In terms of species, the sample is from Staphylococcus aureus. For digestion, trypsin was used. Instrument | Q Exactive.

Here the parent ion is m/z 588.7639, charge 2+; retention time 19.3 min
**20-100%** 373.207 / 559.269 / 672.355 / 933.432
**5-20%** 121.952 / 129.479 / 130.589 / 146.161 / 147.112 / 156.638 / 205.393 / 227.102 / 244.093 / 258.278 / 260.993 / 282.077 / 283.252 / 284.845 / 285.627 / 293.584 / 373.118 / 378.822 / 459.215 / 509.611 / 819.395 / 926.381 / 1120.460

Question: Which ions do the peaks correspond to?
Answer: 147.112 [y1 +K] | 373.207 [y3 +PE] | 559.269 [y5 +AD] | 672.355 [y6 +L] | 819.395 [y7 +M[Oxidation]] | 933.432 [y8 +N] | 244.093 [b2 +NE] | 227.102 [int. PE]

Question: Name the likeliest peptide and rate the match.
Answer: NENM[Oxidation]LADPEK
Confidence: 0.99

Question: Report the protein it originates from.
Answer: Leucine--tRNA ligase (leuS, P67512), residues 508 to 517.

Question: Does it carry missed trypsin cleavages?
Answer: Missed cleavages: none.